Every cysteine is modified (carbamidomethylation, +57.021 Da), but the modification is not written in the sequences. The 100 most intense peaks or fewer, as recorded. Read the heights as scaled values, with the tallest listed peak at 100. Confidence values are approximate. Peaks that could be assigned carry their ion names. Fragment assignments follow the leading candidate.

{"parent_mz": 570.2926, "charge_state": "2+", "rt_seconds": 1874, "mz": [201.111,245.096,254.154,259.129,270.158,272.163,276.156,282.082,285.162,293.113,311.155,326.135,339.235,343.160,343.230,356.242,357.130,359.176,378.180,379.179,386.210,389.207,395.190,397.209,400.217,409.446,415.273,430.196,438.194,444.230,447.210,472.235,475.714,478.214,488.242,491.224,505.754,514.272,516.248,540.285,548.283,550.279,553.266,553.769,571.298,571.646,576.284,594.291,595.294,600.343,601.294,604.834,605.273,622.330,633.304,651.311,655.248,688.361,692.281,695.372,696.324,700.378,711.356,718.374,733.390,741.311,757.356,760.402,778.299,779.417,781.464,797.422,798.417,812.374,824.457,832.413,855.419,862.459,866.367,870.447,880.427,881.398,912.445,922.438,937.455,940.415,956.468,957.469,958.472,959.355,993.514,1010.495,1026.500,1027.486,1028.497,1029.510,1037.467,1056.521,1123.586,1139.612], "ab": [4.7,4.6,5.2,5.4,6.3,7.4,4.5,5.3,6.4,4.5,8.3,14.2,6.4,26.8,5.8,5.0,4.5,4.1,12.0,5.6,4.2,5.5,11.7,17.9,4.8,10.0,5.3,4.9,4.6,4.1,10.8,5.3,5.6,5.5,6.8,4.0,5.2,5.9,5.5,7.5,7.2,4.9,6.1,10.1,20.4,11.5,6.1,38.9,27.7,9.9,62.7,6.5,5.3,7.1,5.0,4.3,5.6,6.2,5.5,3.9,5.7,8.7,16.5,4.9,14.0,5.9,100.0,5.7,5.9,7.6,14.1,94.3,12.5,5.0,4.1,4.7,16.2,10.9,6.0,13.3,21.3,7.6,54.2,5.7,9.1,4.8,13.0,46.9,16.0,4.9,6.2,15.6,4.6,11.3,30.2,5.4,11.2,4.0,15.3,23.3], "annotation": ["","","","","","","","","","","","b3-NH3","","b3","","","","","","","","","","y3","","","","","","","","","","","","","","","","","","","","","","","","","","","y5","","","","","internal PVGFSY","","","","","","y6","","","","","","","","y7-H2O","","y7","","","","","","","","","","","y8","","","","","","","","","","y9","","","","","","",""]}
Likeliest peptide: LNDPVGFSYK
Confidence: near certain, 99%
Modified residues: none
Elemental formula: C53H78N12O16
Calculated monoisotopic mass: 1138.5659 Da
Precursor neutral mass: 1138.571 Da

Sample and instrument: This sample is of Flavobacterium johnsoniae origin. Protease for the digest: trypsin. Spectra were acquired on timsTOF Pro.